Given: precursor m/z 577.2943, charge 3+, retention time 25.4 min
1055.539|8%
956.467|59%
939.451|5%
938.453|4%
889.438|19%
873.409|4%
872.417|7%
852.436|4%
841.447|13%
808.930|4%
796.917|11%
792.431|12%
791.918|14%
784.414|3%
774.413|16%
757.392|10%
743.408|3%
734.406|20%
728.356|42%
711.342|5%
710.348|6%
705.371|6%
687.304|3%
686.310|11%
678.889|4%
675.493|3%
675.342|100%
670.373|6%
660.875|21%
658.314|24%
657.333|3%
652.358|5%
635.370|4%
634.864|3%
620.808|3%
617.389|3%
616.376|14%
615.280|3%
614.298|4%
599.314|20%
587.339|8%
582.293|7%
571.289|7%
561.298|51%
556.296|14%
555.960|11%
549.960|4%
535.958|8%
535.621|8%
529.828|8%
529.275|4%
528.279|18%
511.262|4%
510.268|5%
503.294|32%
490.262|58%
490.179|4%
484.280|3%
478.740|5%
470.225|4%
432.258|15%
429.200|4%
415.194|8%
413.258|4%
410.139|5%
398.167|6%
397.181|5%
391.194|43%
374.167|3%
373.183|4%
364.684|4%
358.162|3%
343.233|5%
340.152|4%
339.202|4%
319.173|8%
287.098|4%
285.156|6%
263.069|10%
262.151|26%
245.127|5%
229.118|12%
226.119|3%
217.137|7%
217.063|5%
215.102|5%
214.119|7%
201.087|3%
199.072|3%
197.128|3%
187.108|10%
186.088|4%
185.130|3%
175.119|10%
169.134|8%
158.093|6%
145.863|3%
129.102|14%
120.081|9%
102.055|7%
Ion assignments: 175.119 y1 +R | 262.151 y2 +S | 391.194 y3 +E | 490.262 y4 +V | 561.298 y5 +A | 675.342 y6 +N | 774.413 y7 +V | 889.438 y8 +D | 287.098 b3 +DGN | 415.194 b4 +K | 528.279 b5 +I | 599.314 b6 +A | 728.356 b7 +E | 364.684 b7²⁺ | 841.447 b8 +L | 956.467 b9 +D | 478.740 b9²⁺ | 1055.539 b10 +V | 620.808 b12²⁺ +NA | 158.093 y1-NH3 | 245.127 y2-NH3 | 373.183 y3-H2O | 374.167 y3-NH3 | 657.333 y6-H2O | 658.314 y6-NH3 | 757.392 y7-NH3 | 872.417 y8-NH3 | 397.181 b4-H2O | 398.167 b4-NH3 | 510.268 b5-H2O | 582.293 b6-NH3 | 710.348 b7-H2O | 938.453 b9-H2O | 939.451 b9-NH3 | 470.225 b9-NH3²⁺ | 571.289 parent-H2O³⁺ | 185.130 internal-IA | 186.088 internal-NA | 187.108 internal-DV-CO | 201.087 internal-AE | 214.119 internal-VN | 215.102 internal-DV | 229.118 internal-LD | 285.156 internal-VNA | 340.152 internal-ELD-H2O | 358.162 internal-ELD | 429.200 internal-AELD | 102.055 imm E
Rank 1: DGNKIAELDVNAVESR
Certainty: almost certain, 99%
Bonds covered: 13 of 15
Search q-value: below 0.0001
Protein: Uncharacterized protein (Amuc_1229, B2URG9)
Residues: 215-230
Measured neutral mass: 1728.861 Da
Order not shown by the fragments: D1-N3

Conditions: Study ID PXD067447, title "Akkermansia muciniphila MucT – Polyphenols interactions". Sample origin: Akkermansia muciniphila ATCC BAA-835. Conditions of this sample: strain: MucT (ATCC BAA-835); material: cells; medium: basal medium; treatment: vehicle control; time: 21 h. The sample was digested using trypsin. Measured on Orbitrap Exploris 480 (HCD).